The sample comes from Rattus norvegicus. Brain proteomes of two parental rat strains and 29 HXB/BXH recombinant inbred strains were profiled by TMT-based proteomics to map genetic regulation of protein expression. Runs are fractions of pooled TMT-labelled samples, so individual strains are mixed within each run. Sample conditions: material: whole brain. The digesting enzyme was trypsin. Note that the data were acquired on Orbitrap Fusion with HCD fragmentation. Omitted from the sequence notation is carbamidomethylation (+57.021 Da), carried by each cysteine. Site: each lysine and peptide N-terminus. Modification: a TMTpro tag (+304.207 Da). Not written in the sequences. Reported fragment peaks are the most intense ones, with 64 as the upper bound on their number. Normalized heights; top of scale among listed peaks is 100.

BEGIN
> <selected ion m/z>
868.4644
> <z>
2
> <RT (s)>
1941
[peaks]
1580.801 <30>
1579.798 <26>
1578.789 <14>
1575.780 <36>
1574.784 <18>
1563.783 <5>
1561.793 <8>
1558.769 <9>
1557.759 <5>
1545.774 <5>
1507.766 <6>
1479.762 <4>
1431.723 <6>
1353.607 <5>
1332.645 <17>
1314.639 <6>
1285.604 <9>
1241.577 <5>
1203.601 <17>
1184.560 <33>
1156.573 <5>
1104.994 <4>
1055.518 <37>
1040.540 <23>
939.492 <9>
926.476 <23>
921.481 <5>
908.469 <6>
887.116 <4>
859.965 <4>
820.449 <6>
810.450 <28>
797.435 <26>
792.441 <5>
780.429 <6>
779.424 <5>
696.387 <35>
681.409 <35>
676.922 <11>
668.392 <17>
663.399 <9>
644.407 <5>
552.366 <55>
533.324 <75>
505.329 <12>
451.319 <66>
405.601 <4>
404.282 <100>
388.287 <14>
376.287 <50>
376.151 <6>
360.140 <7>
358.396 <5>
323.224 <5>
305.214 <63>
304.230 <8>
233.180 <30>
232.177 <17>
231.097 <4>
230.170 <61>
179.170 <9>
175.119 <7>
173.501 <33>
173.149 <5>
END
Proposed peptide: VEYTEEETK (0.99)
Modifications: only the fixed ones; Formula: C64[13C]14H124N12[15N]4O27; Intensity explained: 65%; Bond coverage: 8 of 8; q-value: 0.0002; Taxon: Rattus norvegicus; Observed mass: 1734.914 Da; Residues whose order the peaks leave open: none
Fragment ions: 231.097 -> internal TE, 305.214 -> tag ion, 360.140 -> internal TEE, 376.287 -> a1, 404.282 -> b1, 451.319 -> y1, 505.329 -> a2, 533.324 -> b2, 552.366 -> y2, 663.399 -> y3-H2O, 668.392 -> a3, 681.409 -> y3, 696.387 -> b3, 779.424 -> b4-H2O, 792.441 -> y4-H2O, 797.435 -> b4, 810.450 -> y4, 908.469 -> b5-H2O, 921.481 -> y5-H2O, 926.476 -> b5, 939.492 -> y5, 1040.540 -> y6, 1055.518 -> b6, 1156.573 -> a7, 1184.560 -> b7, 1203.601 -> y7, 1285.604 -> b8, 1314.639 -> y8-H2O, 1332.645 -> y8